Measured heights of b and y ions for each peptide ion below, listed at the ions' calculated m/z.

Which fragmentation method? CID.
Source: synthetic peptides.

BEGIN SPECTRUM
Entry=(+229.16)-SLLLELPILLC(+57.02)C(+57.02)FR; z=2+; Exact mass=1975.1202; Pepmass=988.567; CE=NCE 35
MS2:
> 317.202: 7.0 b1
> 430.286: 18.0 b2
> 482.218: 2.0 y3
> 543.370: 35.0 b3
> 642.249: 9.0 y4
> 656.454: 28.0 b4
> 755.333: 8.0 y5
> 785.497: 72.0 b5
> 868.417: 8.0 y6
> 898.581: 63.0 b6
> 981.501: 1.0 y7
> 995.634: 1.0 b7
> 1078.554: 100.0 y8
> 1108.718: 7.0 b8
> 1191.638: 43.0 y9
> 1221.802: 7.0 b9
> 1320.680: 39.0 y10
> 1334.886: 6.0 b10
> 1433.764: 35.0 y11
> 1494.917: 2.0 b11
> 1546.848: 16.0 y12
> 1659.932: 6.0 y13
> 1802.016: 4.0 b13
END SPECTRUM

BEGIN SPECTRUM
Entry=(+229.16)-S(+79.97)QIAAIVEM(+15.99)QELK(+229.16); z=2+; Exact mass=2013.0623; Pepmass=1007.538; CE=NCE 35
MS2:
> 376.276: 31.0 y1
> 397.169: 18.0 b1
> 489.360: 29.0 y2
> 511.773: 1.0 y6++
> 525.227: 4.0 b2
> 618.402: 15.0 y3
> 638.311: 41.0 b3
> 688.886: 2.0 y10++
> 709.348: 43.0 b4
> 745.429: 2.0 y11++
> 746.461: 16.0 y4
> 780.385: 50.0 b5
> 809.458: 2.0 y12++
> 893.469: 95.0 b6
> 992.538: 29.0 b7
> 1022.539: 31.0 y6
> 1121.581: 100.0 b8
> 1234.691: 39.0 y8
> 1268.616: 11.0 b9
> 1305.729: 41.0 y9
> 1376.766: 41.0 y10
> 1396.674: 7.0 b10
> 1489.850: 12.0 y11
> 1525.717: 9.0 b11
> 1617.908: 16.0 y12
> 1638.801: 14.0 b12
END SPECTRUM

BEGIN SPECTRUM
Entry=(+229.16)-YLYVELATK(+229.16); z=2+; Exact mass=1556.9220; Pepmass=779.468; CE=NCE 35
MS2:
> 376.276: 29.0 y1
> 393.234: 57.0 b1
> 477.323: 59.0 y2
> 506.318: 66.0 b2
> 548.361: 57.0 y3
> 661.445: 64.0 y4
> 669.381: 96.0 b3
> 768.449: 48.0 b4
> 790.487: 59.0 y5
> 889.556: 72.0 y6
> 897.492: 97.0 b5
> 1010.576: 59.0 b6
> 1052.619: 100.0 y7
> 1081.613: 55.0 b7
> 1165.703: 64.0 y8
> 1182.661: 16.0 b8
END SPECTRUM

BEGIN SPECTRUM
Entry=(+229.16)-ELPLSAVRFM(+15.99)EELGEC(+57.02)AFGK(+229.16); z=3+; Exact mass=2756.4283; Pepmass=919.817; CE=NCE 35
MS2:
> 359.213: 50.0 b1
> 376.276: 25.0 y1
> 433.297: 25.0 y2
> 472.297: 50.0 b2
> 580.366: 25.0 y3
> 651.403: 25.0 y4
> 811.433: 50.0 y5
> 824.434: 25.0 b12++
> 997.497: 50.0 y7
> 1110.582: 25.0 y8
> 1143.577: 100.0 y18++
> 1239.624: 25.0 y9
END SPECTRUM

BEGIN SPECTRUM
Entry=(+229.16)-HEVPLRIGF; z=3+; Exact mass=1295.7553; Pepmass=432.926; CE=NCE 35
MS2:
> 248.639: 11.0 b2++
> 298.174: 46.0 b3++
> 351.719: 100.0 y6++
> 367.229: 6.0 b1
> 401.253: 2.0 y7++
> 492.293: 1.0 y4
> 496.272: 16.0 b2
> 566.345: 2.0 b8++
> 595.340: 32.0 b3
> 605.377: 2.0 y5
> 702.430: 42.0 y6
END SPECTRUM

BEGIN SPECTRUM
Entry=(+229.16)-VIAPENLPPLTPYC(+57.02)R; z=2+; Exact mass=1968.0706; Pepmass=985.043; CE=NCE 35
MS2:
> 329.239: 33.0 b1
> 442.323: 45.0 b2
> 513.360: 63.0 b3
> 595.266: 28.0 y4
> 610.413: 1.0 b4
> 696.313: 12.0 y5
> 728.866: 2.0 y12++
> 739.455: 13.0 b5
> 809.397: 2.0 y6
> 820.927: 2.0 y14++
> 853.498: 30.0 b6
> 906.450: 19.0 y7
> 966.582: 78.0 b7
> 1003.503: 96.0 y8
> 1063.635: 5.0 b8
> 1116.587: 12.0 y9
> 1230.630: 20.0 y10
> 1273.772: 7.0 b10
> 1359.673: 4.0 y11
> 1374.819: 13.0 b11
> 1456.725: 100.0 y12
> 1527.762: 37.0 y13
> 1640.846: 31.0 y14
> 1794.966: 2.0 b14
END SPECTRUM

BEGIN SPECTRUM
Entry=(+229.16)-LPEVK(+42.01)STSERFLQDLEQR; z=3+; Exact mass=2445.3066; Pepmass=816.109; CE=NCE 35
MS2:
> 303.178: 12.0 y2
> 343.254: 14.0 b1
> 432.220: 1.0 y3
> 463.281: 1.0 b6++
> 524.775: 1.0 y8++
> 545.304: 35.0 y4
> 569.350: 7.0 b3
> 602.825: 11.0 y9++
> 621.843: 2.0 b9++
> 660.331: 7.0 y5
> 667.347: 3.0 y10++
> 668.418: 5.0 b4
> 699.893: 4.0 b10++
> 710.863: 2.0 y11++
> 761.386: 3.0 y12++
> 773.427: 11.0 b11++
> 788.390: 14.0 y6
> 804.902: 5.0 y13++
> 829.969: 3.0 b12++
> 838.524: 5.0 b5
> 889.955: 2.0 y14++
> 893.999: 9.0 b13++
> 901.474: 5.0 y7
> 925.556: 3.0 b6
> 939.489: 16.0 y15++
> 951.512: 91.0 b14++
> 1004.011: 3.0 y16++
> 1008.054: 6.0 b15++
> 1026.603: 3.0 b7
> 1048.542: 5.0 y8
> 1052.537: 100.0 y17++
> 1072.575: 43.0 b16++
> 1113.635: 2.0 b8
> 1136.605: 13.0 b17++
> 1204.643: 4.0 y9
> 1242.678: 3.0 b9
> 1333.686: 1.0 y10
END SPECTRUM

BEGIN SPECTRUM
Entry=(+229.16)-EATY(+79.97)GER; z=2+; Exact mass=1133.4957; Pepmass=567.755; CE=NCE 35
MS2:
> 175.119: 39.0 y1
> 302.610: 4.0 y4++
> 304.162: 18.0 y2
> 353.134: 10.0 y5++
> 359.213: 49.0 b1
> 361.183: 10.0 y3
> 388.652: 2.0 y6++
> 430.250: 18.0 b2
> 531.298: 46.0 b3
> 604.213: 14.0 y4
> 705.260: 20.0 y5
> 774.327: 24.0 b4
> 776.297: 62.0 y6
> 831.349: 21.0 b5
> 960.391: 100.0 b6
END SPECTRUM

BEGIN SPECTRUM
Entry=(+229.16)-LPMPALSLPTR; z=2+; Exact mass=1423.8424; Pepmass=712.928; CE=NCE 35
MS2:
> 343.254: 24.0 b1
> 343.713: 1.0 y6++
> 373.219: 1.0 y3
> 440.307: 1.0 b2
> 486.303: 1.0 y4
> 571.348: 6.0 b3
> 573.336: 1.0 y5
> 686.420: 1.0 y6
> 739.437: 2.0 b5
> 852.521: 2.0 b6
> 854.509: 12.0 y8
> 939.553: 3.0 b7
> 985.550: 2.0 y9
> 1052.638: 6.0 b8
> 1082.603: 100.0 y10
> 1250.738: 1.0 b10
END SPECTRUM

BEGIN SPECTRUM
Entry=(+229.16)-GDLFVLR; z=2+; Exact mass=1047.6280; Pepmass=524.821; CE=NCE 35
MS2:
> 175.119: 26.0 y1
> 287.192: 2.0 b1
> 288.203: 3.0 y2
> 387.271: 3.0 y3
> 402.219: 93.0 b2
> 515.303: 25.0 b3
> 534.340: 5.0 y4
> 647.424: 100.0 y5
> 662.371: 46.0 b4
> 761.440: 78.0 b5
> 762.451: 22.0 y6
> 874.524: 45.0 b6
END SPECTRUM

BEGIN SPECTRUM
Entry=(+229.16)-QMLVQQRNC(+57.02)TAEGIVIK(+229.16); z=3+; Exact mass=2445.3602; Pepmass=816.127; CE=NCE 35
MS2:
> 358.229: 20.0 b1
> 376.276: 46.0 y1
> 444.292: 2.0 y6++
> 489.360: 60.0 y2
> 530.334: 1.0 y8++
> 557.324: 11.0 b7++
> 588.428: 46.0 y3
> 602.353: 29.0 b3
> 614.345: 7.0 b8++
> 667.371: 2.0 y10++
> 694.360: 11.0 b9++
> 701.512: 38.0 y4
> 744.884: 9.0 b10++
> 745.422: 22.0 y11++
> 758.534: 61.0 y5
> 780.403: 18.0 b11++
> 829.480: 15.0 b5
> 844.924: 78.0 b12++
> 873.435: 85.0 b13++
> 887.576: 18.0 y6
> 923.014: 18.0 y14++
> 929.977: 79.0 b14++
> 957.539: 14.0 b6
> 958.613: 20.0 y7
> 979.556: 100.0 y15++
> 1036.053: 35.0 b16++
> 1045.077: 61.0 y16++
> 1059.661: 8.0 y8
> 1113.640: 6.0 b7
> 1219.692: 4.0 y9
> 1227.683: 1.0 b8
> 1333.735: 6.0 y10
> 1489.836: 1.0 y11
> 1559.798: 1.0 b11
> 1688.841: 2.0 b12
> 1745.953: 1.0 y13
> 1858.947: 1.0 b14
> 1958.105: 1.0 y15
END SPECTRUM

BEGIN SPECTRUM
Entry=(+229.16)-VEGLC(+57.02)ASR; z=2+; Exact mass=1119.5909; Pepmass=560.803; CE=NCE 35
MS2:
> 175.119: 18.0 y1
> 262.151: 3.0 y2
> 329.239: 40.0 b1
> 333.188: 7.0 y3
> 458.281: 69.0 b2
> 493.219: 10.0 y4
> 515.303: 100.0 b3
> 606.303: 7.0 y5
> 628.387: 62.0 b4
> 663.324: 90.0 y6
> 788.417: 52.0 b5
> 792.367: 85.0 y7
> 859.455: 45.0 b6
> 946.487: 44.0 b7
END SPECTRUM

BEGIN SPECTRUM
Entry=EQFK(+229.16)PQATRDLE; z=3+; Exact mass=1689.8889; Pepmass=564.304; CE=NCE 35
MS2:
> 258.108: 2.0 b2
> 261.145: 1.0 y2
> 376.171: 1.0 y3
> 381.721: 18.0 b4++
> 405.177: 2.0 b3
> 430.247: 3.0 b5++
> 465.238: 100.0 y8++
> 494.277: 3.0 b6++
> 529.795: 7.0 b7++
> 532.273: 8.0 y4
> 633.320: 9.0 y5
> 643.867: 13.0 y9++
> 658.370: 4.0 b9++
> 704.357: 9.0 y6
> 715.883: 3.0 b10++
> 717.401: 13.0 y10++
> 762.435: 16.0 b4
> 772.425: 10.0 b11++
> 832.416: 2.0 y7
> 929.469: 46.0 y8
END SPECTRUM